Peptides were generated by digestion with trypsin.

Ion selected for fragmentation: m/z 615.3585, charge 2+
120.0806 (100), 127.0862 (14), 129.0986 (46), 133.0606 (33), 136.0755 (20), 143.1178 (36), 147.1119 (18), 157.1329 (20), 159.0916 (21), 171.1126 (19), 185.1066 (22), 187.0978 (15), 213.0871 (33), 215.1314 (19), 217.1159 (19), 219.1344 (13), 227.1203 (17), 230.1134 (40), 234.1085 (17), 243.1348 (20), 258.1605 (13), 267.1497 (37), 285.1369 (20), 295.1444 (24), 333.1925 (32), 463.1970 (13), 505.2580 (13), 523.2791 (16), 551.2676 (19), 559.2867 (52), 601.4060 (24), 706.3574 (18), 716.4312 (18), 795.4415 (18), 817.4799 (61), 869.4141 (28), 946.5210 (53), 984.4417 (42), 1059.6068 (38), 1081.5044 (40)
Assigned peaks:
143.1178 a2
171.1126 b2
601.4060 y5
716.4312 y6
817.4799 y7
946.5210 y8
1059.6068 y9
Top candidate: GILETDLLLSR (secure, 99%)
Formula: C54H96N14O18
Monoisotopic mass: 1228.7027 Da
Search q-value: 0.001
Measured neutral mass: 1228.702 Da
Residues the ladder does not order: G1-I2, L7-R11